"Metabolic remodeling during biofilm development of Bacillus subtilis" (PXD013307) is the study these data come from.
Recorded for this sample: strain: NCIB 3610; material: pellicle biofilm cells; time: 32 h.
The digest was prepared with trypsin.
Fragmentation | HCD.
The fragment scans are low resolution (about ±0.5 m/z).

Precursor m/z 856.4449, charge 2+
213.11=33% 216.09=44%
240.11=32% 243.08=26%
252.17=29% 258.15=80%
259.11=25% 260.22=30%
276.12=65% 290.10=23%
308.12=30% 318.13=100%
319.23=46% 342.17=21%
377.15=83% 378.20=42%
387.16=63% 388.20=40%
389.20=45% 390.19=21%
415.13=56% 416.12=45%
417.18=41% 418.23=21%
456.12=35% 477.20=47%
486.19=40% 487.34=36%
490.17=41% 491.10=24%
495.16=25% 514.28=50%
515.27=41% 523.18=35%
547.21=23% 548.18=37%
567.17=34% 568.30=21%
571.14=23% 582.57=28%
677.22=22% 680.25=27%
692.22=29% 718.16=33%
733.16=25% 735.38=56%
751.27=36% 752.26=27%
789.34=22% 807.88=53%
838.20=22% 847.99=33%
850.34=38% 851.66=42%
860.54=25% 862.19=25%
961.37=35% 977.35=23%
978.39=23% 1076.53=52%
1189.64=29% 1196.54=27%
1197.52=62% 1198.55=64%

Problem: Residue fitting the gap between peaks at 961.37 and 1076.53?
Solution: With a residue mass of 115.03, aspartate (D) matches the gap of 115.16.

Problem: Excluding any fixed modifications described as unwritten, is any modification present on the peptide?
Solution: Yes, record carbamidomethylation on C15.

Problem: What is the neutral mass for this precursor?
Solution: Multiplying (m/z − 1.00728) by 2 gives a neutral mass of 1710.875 Da.

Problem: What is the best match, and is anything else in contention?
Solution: TNIGHLDTAAGLAGC[Carbamidomethyl]IK
Match confidence: near certain, 99%

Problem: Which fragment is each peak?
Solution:
- b2, 216.09
- y2-NH3, 243.08
- y2, 260.22
- y4, 477.20
- a5, 495.16
- b5, 523.18
- y5, 548.18
- y14(2+), 692.22
- b7-H2O, 733.16
- b7, 751.27
- y8, 789.34
- y9, 860.54
- y10, 961.37
- b10-NH3, 977.35
- y11, 1076.53
- y12, 1189.64

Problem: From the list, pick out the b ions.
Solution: b2, b5 and b7.